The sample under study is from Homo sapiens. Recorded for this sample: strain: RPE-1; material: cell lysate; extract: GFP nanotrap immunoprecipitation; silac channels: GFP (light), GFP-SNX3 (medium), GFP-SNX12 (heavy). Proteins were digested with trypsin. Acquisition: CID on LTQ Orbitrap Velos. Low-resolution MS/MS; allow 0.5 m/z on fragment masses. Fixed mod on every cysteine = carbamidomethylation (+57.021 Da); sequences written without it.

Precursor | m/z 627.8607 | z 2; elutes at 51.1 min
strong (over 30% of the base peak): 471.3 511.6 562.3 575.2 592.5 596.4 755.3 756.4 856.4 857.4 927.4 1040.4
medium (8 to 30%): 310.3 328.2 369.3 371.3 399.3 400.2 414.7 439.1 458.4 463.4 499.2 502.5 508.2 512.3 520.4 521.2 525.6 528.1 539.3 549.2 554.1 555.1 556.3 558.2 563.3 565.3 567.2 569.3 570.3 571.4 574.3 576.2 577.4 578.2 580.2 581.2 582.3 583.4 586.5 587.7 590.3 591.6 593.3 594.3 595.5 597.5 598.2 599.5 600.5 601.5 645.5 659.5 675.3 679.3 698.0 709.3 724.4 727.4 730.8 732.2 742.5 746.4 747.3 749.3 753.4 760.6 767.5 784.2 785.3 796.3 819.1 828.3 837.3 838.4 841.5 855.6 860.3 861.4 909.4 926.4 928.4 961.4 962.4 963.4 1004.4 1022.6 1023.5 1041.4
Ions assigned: y8 (755.3); y9 (856.4); y10 (927.4); y9 iso1 (857.4); y5 (471.3); y11 (1040.4); y8 iso1 (756.4); y10 iso1 (928.4); y11 iso1 (1041.4); y6 (570.3); y4 (400.2); b4 (399.3); b3 (328.2)
Possible sequences:
- ITIATGQVAGTSK[Label:13C(6)15N(2)]	0.99
PTMs: a heavy SILAC label on K13
Chemical formula: C47[13C]6H95N13[15N]2O19
Monoisotopic mass: 1253.7071 Da
Error: -0.2 ppm
Bond coverage: 7 of 12
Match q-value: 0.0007
Protein: Echinoderm microtubule-associated protein-like 1 (EML1, O00423)
Position in protein: 284-296
Organism: Homo sapiens
Measured neutral mass: 1253.707 Da